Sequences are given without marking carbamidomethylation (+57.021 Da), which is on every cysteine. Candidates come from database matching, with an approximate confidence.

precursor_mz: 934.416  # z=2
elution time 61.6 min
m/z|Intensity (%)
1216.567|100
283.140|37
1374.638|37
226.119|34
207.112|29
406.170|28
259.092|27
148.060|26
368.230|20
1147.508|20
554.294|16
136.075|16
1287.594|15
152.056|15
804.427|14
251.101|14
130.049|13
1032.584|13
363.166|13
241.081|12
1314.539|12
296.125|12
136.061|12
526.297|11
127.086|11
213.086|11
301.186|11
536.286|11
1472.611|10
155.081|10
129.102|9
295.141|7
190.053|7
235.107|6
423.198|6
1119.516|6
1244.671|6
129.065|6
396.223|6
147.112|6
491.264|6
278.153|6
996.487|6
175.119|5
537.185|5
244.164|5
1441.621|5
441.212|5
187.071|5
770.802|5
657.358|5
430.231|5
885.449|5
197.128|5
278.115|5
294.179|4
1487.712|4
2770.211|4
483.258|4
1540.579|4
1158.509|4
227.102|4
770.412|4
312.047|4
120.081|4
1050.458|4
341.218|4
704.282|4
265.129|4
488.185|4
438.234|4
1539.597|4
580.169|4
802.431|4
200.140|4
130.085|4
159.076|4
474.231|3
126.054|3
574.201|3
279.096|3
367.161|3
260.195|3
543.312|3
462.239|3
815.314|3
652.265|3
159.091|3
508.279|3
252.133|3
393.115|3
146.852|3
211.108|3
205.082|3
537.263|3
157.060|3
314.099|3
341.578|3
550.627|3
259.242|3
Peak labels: imm F 120.081, a2 127.086, y1-H2O 129.102, y1-NH3 130.085, y1 147.112, b2 155.081, y2 244.164, b3-H2O 265.129, b3 283.140, y3 301.186, a4 368.230, b4 396.223, y4 430.231, b5 483.258, a6 526.297, b6-H2O 536.286, b6-NH3 537.263, y5 543.312, b6 554.294, y6 657.358, y7 804.427, y10-H3PO4 1119.516, y11-H3PO4 1216.567, y12-H3PO4 1287.594, y11 1314.539, y13-H3PO4 1374.638, y13 1472.611, y14-H3PO4 1487.712
ID: GPQISAPS(ph)MDFNLEGPK
Probability: 0.99
Order not shown by the fragments: G1-P2, P7-D10

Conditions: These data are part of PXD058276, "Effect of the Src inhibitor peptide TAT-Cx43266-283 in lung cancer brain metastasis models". Origin (species): Mus musculus. Sample details: extract: phosphopeptides (titanium dioxide enrichment). Proteins were subjected to digestion with trypsin. Run on Q Exactive.